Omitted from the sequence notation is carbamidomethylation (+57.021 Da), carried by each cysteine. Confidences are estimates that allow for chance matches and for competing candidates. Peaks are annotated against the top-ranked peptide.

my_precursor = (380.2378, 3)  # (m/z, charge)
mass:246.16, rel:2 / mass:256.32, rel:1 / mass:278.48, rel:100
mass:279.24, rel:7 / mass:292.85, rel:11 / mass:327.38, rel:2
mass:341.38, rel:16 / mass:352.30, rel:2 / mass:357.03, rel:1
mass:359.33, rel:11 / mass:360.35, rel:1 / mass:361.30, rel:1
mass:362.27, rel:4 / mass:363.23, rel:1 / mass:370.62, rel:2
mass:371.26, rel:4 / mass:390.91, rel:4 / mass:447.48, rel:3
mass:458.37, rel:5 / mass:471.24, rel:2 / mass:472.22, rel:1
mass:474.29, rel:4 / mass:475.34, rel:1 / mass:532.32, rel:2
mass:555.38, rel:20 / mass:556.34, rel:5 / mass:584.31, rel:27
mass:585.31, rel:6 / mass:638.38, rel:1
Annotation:
246.16,y2 +VK
359.33,y3 +L
458.37,y4 +V
555.38,y5 +P
278.48,y5++
471.24,b4
584.31,b5 +L
292.85,b5++
341.38,b6++ +P
390.91,b7++ +V
447.48,b8++ +L
360.35,y3 isotope
472.22,b4 isotope
556.34,y5 isotope
585.31,b5 isotope
Best candidate: LHYGLPVLVK (secure)
Precursor error: +0.5 ppm
Matched intensity: 87%
Cleavages seen: 5 of 9
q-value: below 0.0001
Observed mass: 1137.692 Da
Residues whose order the peaks leave open: L1-G4, V9-K10

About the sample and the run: The sample under study is from Magallana gigas. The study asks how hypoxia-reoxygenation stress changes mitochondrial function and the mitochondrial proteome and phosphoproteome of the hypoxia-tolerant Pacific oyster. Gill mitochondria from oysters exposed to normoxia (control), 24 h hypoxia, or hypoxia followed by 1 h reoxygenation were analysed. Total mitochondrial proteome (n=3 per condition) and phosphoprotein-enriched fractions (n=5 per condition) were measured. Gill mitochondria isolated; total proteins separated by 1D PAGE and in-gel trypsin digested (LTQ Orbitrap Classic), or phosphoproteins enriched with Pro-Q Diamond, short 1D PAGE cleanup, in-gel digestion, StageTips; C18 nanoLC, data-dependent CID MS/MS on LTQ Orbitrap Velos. Recorded for this sample: material: gill mitochondria; extract: phosphoprotein-enriched mitochondrial proteins. The peptides come from proteins digested with trypsin. The fragment scans are low resolution (about ±0.5 m/z).